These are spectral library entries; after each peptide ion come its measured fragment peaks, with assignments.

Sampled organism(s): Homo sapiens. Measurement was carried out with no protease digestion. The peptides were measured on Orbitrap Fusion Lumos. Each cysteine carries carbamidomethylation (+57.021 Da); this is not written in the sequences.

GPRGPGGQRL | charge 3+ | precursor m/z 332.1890
127.086/7 <a2>;
129.102/100;
132.102/7 <y1>;
158.953/58;
173.128/49;
178.965/36;
181.097/12;
200.139/15;
204.134/6;
209.092/10;
218.957/22;
238.968/48;
271.938/6;
311.185/11 <b3>;
337.186/6;
340.209/15 <a4>;
368.203/42 <b4>;
380.229/30;
390.213/7;
408.223/29;
414.270/7;
417.220/18;
437.261/14;
460.275/6;
473.282/19 <y4>;
485.259/8;
530.304/42 <y5>;
544.868/12;
570.371/16;
667.424/20;
698.466/28;
727.393/12;
735.449/16;
795.517/35;
823.445/7 <y8-NH3>;
840.477/18 <y8>;
864.490/7;
882.501/17;
937.529/11 <y9>;
949.580/11
Confidence: 99%